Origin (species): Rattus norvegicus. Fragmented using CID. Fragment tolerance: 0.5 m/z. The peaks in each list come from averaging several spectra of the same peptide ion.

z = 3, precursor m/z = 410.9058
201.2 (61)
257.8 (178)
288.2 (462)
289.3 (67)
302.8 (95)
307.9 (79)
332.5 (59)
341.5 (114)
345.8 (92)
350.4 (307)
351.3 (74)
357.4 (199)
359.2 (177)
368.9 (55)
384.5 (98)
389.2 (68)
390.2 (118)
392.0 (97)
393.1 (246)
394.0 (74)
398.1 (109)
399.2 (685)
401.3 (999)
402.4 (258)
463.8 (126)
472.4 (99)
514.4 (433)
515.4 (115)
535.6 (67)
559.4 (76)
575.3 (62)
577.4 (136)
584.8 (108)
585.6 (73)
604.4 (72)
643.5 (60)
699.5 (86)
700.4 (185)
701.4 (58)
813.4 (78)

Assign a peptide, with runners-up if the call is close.
1. MQWASILLLR (almost certain, 99%)

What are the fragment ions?
288.2 (y2) | 401.3 (y3) | 201.2 (y3^2) | 514.4 (y4) | 257.8 (y4^2) | 393.1 (y7^2) | 604.4 (b5) | 302.8 (b5^2) | 359.2 (b6^2) | 472.4 (b8^2) | 350.4 (b6-H2O^2) | 813.4 (b7-NH3) | 402.4 (y3 M+1) | 515.4 (y4 M+1)